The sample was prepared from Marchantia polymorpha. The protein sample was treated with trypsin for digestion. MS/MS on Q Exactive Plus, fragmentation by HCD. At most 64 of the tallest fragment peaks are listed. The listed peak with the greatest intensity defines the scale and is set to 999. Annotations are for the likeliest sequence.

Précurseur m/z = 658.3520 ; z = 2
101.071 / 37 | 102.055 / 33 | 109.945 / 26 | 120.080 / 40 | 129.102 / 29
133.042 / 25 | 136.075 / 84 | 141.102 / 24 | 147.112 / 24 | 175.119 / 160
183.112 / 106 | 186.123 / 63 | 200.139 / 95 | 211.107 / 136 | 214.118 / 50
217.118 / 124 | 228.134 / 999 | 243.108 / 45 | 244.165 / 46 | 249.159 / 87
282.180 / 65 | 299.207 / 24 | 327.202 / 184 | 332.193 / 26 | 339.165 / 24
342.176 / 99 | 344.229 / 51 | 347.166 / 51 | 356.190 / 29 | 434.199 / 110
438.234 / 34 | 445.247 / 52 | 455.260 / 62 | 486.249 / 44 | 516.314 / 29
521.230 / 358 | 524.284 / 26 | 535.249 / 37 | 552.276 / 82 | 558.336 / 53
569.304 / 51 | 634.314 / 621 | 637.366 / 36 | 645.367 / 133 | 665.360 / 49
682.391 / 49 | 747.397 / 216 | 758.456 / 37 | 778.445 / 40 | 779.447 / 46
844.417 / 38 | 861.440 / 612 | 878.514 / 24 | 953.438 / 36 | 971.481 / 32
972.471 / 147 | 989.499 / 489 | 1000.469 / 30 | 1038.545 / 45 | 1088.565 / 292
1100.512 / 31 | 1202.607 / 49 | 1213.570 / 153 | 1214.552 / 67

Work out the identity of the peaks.
175.119 (y1), 347.166 (y3), 434.199 (y4), 521.230 (y5), 634.314 (y6), 747.397 (y7), 861.440 (y8), 989.499 (y9), 1088.565 (y10), 1202.607 (y11), 228.134 (b2), 327.202 (b3), 455.260 (b4), 569.304 (b5), 682.391 (b6), 844.417 (y8-NH3), 971.481 (y9-H2O), 972.471 (y9-NH3), 486.249 (y9-H2O 2+), 211.107 (b2-NH3), 438.234 (b4-NH3), 552.276 (b5-NH3), 665.360 (b6-NH3), 778.445 (b7-NH3), 200.139 (a2), 299.207 (a3), 186.123 (int NV-CO), 214.118 (int NV), 243.108 (int QN), 342.176 (int NVQ), 356.190 (int QNI), 101.071 (imm. Q)

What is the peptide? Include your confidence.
{"LNVQNILSSGDR": "99%"}

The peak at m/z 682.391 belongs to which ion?
That peak, m/z 682.391, is b6: the first 6 residues (LNVQNI), charge 1+.

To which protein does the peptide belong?
Small ribosomal subunit protein uS3 C-terminal domain-containing protein (MARPO_0015s0207, A0A2R6XH57), residues 12 to 23.

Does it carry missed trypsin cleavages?
There are none.

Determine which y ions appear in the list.
y1, y3, y4, y5, y6, y7, y8, y9, y10 and y11.